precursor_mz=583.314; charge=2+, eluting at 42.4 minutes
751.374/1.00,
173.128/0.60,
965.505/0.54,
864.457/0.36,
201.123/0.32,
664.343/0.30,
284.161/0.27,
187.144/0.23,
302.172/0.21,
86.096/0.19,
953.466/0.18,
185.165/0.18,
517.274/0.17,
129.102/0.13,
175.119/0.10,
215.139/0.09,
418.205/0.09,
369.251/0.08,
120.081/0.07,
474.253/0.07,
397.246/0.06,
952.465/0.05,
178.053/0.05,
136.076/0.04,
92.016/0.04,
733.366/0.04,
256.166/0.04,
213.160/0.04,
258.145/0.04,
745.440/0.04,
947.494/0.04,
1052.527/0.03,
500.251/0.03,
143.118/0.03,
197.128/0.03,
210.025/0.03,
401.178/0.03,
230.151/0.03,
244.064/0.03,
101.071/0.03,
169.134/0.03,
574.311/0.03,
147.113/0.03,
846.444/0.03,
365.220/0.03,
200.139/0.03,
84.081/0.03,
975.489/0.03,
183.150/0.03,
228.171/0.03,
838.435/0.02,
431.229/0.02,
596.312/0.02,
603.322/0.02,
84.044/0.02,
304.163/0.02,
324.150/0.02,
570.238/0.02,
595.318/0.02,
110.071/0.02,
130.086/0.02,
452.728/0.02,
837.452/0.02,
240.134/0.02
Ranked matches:
1) SLTLSFVNER | firm, 99%
Chemical formula: C51H84N14O17 | Backbone bonds with an ion: 8 of 9 | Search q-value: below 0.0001 | Measured neutral mass: 1164.613 Da
Annotation:
751.374/1.00 y(6),
173.128/0.60 a(2),
965.505/0.54 y(8),
864.457/0.36 y(7),
201.123/0.32 b(2),
664.343/0.30 y(5),
284.161/0.27 b(3)-H2O,
187.144/0.23 internal-LT-CO,
302.172/0.21 b(3),
86.096/0.19 L/I immonium,
953.466/0.18 ?,
185.165/0.18 ?,
517.274/0.17 y(4),
129.102/0.13 ?,
175.119/0.10 y(1),
215.139/0.09 internal-LT,
418.205/0.09 y(3),
369.251/0.08 ?,
120.081/0.07 F immonium,
474.253/0.07 y(8)-H2O++,
397.246/0.06 b(4)-H2O,
952.465/0.05 ?,
178.053/0.05 ?,
136.076/0.04 ?,
92.016/0.04 ?,
733.366/0.04 y(6)-H2O,
256.166/0.04 ?,
213.160/0.04 ?,
258.145/0.04 ?,
745.440/0.04 ?,
947.494/0.04 y(8)-H2O,
1052.527/0.03 ?,
500.251/0.03 y(4)-NH3,
143.118/0.03 ?,
197.128/0.03 internal-LT-H2O,
210.025/0.03 ?,
401.178/0.03 y(3)-NH3,
230.151/0.03 ?,
244.064/0.03 ?,
101.071/0.03 ?,
169.134/0.03 ?,
574.311/0.03 parent-H2O++,
147.113/0.03 ?,
846.444/0.03 y(7)-H2O,
365.220/0.03 ?,
200.139/0.03 ?,
84.081/0.03 ?,
975.489/0.03 ?,
183.150/0.03 ?,
228.171/0.03 ?,
838.435/0.02 ?,
431.229/0.02 ?,
596.312/0.02 ?,
603.322/0.02 ?,
84.044/0.02 E-H2O immonium,
304.163/0.02 y(2),
324.150/0.02 ?,
570.238/0.02 ?,
595.318/0.02 ?,
110.071/0.02 ?,
130.086/0.02 ?,
452.728/0.02 ?,
837.452/0.02 ?,
240.134/0.02 ?

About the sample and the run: Source organism: Mus musculus. The sample: material: keratinocytes; genotype: Cre-inducible TurboID-MAP3K1 transgenic. The proteins were cleaved with trypsin. Run on Orbitrap Eclipse, fragmented with HCD.